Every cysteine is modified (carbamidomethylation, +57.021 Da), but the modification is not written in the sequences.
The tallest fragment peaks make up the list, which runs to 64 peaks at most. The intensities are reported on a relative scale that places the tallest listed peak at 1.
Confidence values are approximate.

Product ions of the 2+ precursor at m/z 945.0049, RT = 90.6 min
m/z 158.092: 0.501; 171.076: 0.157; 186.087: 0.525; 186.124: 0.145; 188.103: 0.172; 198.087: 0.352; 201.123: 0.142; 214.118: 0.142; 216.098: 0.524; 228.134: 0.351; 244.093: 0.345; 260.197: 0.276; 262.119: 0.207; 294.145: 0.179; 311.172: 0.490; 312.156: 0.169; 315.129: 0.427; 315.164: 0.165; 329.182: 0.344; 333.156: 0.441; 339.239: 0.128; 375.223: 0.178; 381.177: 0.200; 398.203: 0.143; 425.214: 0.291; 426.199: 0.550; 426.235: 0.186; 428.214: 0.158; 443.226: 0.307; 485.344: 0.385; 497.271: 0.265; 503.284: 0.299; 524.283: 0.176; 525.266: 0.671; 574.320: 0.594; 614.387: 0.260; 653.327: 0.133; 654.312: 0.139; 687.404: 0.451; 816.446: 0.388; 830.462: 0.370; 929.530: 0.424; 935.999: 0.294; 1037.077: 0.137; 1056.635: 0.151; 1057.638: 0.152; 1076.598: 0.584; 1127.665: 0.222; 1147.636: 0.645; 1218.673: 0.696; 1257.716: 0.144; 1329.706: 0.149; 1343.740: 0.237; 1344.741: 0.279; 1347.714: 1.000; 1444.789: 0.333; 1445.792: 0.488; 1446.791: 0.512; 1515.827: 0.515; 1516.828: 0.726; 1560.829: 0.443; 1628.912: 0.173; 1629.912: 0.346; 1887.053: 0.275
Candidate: QSINVEAAFLELAQDIK (very high)
Theoretical neutral mass: 1887.9942 Da; Explained intensity: 62%; Bonds covered: 14 of 16; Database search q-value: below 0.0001; Source protein: Rab family GTPase (EHI_146510, C4MA07); Location: 154-170; Taxon: Entamoeba histolytica; Neutral mass: 1887.995 Da; Order not shown by the fragments: Q1-S2, I16-K17
Labelled peaks: y2 (260.197); y3 (375.223); y4 (503.284); y5 (574.320); y6 (687.404); y7 (816.446); y8 (929.530); y9 (1076.598); y10 (1147.636); y11 (1218.673); y12 (1347.714); y13 (1446.791); y14 (1560.829); b2 (216.098); b3 (329.182); b4 (443.226); y12-H2O (1329.706); b2-H2O (198.087); b3-H2O (311.172); b3-NH3 (312.156); b4-H2O (425.214); b4-NH3 (426.199); b5-H2O (524.283); b5-NH3 (525.266); b6-H2O (653.327); b6-NH3 (654.312); a2 (188.103); prec-H2O²⁺ (935.999); int(NV-CO) (186.124); int(SI) (201.123); int(NV) (214.118); int(IN) (228.134); int(QD) (244.093); int(AQD) (315.129); int(SIN) (315.164); int(LAQD) (428.214)
Probable second peptide in the scan: NAFNEAISVGSLIATSEALITDEPIKK (3+, m/z 944.51): b2 (186.087); b3 (333.156); y4 (485.344); y5 (614.387); y7 (830.462); y9 (1056.635); y10 (1127.665); y12 (1343.740); y13 (1444.789); y14 (1515.827); y15 (1628.912)

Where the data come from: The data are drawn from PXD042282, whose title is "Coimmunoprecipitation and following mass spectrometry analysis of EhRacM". organism=Entamoeba histolytica HM-1:IMSS. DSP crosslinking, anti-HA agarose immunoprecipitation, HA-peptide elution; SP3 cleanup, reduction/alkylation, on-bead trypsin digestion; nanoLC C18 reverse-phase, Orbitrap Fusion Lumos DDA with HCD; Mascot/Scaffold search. Sample details: strain: HM-1:IMSS; material: trophozoites; genotype: HA-EhRacM overexpression; treatment: DSP crosslinking; medium: BIS medium; extract: anti-HA co-immunoprecipitation eluate. Protein digestion was performed with trypsin. MS used: Orbitrap Fusion Lumos.